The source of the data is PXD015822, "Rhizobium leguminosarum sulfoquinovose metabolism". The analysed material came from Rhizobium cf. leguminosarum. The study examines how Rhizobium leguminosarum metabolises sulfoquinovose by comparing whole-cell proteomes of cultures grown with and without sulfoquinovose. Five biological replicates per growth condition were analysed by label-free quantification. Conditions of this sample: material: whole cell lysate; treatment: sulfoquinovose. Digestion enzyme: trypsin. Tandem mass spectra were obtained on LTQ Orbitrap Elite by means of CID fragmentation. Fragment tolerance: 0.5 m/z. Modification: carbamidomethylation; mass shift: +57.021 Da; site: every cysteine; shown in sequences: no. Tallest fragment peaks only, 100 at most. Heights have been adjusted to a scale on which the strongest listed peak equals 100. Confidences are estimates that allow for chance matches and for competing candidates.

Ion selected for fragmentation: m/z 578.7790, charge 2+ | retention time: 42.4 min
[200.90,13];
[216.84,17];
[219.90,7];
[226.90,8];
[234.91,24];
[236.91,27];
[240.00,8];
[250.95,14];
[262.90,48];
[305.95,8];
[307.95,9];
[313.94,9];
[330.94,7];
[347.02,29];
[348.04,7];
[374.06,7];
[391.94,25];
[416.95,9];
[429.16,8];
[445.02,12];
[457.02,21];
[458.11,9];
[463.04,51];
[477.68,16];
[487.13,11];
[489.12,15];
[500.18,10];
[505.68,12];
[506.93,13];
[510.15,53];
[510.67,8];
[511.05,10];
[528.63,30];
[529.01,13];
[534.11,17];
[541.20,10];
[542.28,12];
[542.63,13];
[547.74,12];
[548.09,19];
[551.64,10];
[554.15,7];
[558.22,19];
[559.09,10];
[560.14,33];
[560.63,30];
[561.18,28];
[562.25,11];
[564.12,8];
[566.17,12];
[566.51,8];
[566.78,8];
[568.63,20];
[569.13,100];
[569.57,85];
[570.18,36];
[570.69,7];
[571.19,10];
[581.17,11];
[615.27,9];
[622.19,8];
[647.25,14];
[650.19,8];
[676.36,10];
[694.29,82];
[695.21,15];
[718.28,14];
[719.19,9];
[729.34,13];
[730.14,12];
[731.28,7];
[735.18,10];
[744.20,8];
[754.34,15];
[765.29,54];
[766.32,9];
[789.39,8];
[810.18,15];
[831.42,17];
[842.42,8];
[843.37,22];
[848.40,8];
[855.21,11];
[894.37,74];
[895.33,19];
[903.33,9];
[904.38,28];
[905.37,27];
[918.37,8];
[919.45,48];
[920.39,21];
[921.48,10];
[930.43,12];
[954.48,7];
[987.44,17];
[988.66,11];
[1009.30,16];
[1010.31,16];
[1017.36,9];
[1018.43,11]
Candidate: FDEAIAYAEK
Chance of being right: 99%
Runners-up: n/a
Formula: C53H77N11O18; Mass error: -1.2 ppm; Share of listed intensity explained: 36%; Measured neutral mass: 1155.543 Da
Fragment assignments:
- 347.02: y3
- 510.15: y4
- 581.17: y5
- 694.29: y6
- 765.29: y7
- 894.37: y8
- 1009.30: y9
- 262.90: b2
- 391.94: b3
- 463.04: b4
- 647.25: b6
- 810.18: b7
- 1010.31: b9
- 564.12: y5-NH3
- 374.06: b3-H2O
- 445.02: b4-H2O
- 234.91: a2
- 569.57: p-H2O(2+)
- 695.21: y6 isotope
- 766.32: y7 isotope
- 895.33: y8 isotope